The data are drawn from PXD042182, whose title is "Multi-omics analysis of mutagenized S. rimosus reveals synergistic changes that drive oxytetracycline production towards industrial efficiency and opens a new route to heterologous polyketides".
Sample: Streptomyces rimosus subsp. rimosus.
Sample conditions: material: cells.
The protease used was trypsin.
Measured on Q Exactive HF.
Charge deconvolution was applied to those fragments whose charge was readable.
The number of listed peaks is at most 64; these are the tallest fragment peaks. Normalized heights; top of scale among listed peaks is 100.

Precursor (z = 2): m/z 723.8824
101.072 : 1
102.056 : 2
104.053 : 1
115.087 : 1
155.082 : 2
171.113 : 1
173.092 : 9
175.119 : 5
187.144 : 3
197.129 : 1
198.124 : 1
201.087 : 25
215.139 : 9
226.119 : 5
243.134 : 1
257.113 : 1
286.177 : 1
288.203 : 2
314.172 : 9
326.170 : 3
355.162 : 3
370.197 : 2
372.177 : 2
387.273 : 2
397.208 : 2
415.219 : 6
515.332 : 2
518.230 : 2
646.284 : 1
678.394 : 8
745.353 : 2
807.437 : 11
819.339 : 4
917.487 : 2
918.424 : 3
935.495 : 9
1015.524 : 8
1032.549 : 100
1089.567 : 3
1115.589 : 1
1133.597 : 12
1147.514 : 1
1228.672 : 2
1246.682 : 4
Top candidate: AELTPQEYQVLR (near certain, 99%)
Modifications: none; Chemical formula: C64H103N17O21; Theoretical neutral mass: 1445.7514 Da; Precursor error: -0.8 ppm; Intensity explained: 91%; Cleavages seen: 10 of 11; Taxon: Streptomyces rimosus; Measured neutral mass: 1445.750 Da
Assigned peaks: 175.119 (y1), 288.203 (y2), 387.273 (y3), 515.332 (y4), 678.394 (y5), 807.437 (y6), 935.495 (y7), 1032.549 (y8), 1133.597 (y9), 1246.682 (y10), 201.087 (b2), 314.172 (b3), 415.219 (b4), 917.487 (y7-H2O), 1015.524 (y8-NH3), 1115.589 (y9-H2O), 1228.672 (y10-H2O), 397.208 (b4-H2O), 173.092 (a2), 286.177 (a3), 187.144 (internal-LT-CO), 197.129 (internal-LT-H2O), 198.124 (internal-PQ-CO), 215.139 (internal-LT), 226.119 (internal-PQ), 243.134 (internal-EL), 355.162 (internal-PQE), 646.284 (internal-PQEYQ), 745.353 (internal-PQEYQV), 101.072 (Imm-Q), 102.056 (Imm-E)